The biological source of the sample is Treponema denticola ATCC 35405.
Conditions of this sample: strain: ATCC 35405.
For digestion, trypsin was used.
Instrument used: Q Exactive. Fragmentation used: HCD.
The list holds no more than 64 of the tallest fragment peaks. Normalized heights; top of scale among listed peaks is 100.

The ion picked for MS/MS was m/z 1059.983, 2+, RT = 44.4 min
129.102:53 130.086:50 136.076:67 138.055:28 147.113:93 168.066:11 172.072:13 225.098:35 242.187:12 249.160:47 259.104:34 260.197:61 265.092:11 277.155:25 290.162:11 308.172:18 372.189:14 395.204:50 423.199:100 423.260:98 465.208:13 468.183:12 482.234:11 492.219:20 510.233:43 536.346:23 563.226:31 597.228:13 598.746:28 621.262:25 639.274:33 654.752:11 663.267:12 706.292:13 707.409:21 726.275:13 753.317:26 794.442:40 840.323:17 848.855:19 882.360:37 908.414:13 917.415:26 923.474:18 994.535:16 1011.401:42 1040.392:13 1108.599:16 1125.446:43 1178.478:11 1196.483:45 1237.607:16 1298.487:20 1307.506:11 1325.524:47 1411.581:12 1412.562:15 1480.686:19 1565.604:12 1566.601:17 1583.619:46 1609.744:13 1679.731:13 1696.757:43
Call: DGIHSENEENAESGNIYIK (confidence 0.99)
Mods: none
Formula: C88H135N25O36
Calculated monoisotopic mass: 2117.9502 Da
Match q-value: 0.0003
Protein: Lipoprotein (TDE_0626, Q73Q18)
Residues: 237-255
Precursor neutral mass: 2117.951 Da
Residues the ladder does not order: D1-I3, G14-N15
Peak assignments: y1-H2O at 129.102 | y1-NH3 at 130.086 | Imm-Y at 136.076 | y1 at 147.113 | internal GN at 172.072 | internal HS at 225.098 | y2-H2O at 242.187 | internal IY-CO at 249.160 | internal SGN at 259.104 | y2 at 260.197 | internal IY at 277.155 | internal GIH at 308.172 | internal SGNI at 372.189 | a4 at 395.204 | b4 at 423.199 | y3 at 423.260 | internal HSEN at 468.183 | a5 at 482.234 | b5-H2O at 492.219 | b5 at 510.233 | y4 at 536.346 | b10 2+ at 563.226 | b11 2+ at 598.746 | b6-H2O at 621.262 | b6 at 639.274 | b12-NH3 2+ at 654.752 | b12 2+ at 663.267 | y6 at 707.409 | b7 at 753.317 | y7 at 794.442 | b16 2+ at 848.855 | b8 at 882.360 | y16-H2O 2+ at 908.414 | y16 2+ at 917.415 | b9 at 1011.401 | b10 at 1125.446 | b11-H2O at 1178.478 | b11 at 1196.483 | y11 at 1237.607 | b12-H2O at 1307.506 | b12 at 1325.524 | b13 at 1412.562 | y13 at 1480.686 | b15-H2O at 1565.604 | b15-NH3 at 1566.601 | b15 at 1583.619 | y14 at 1609.744 | y15-NH3 at 1679.731 | y15 at 1696.757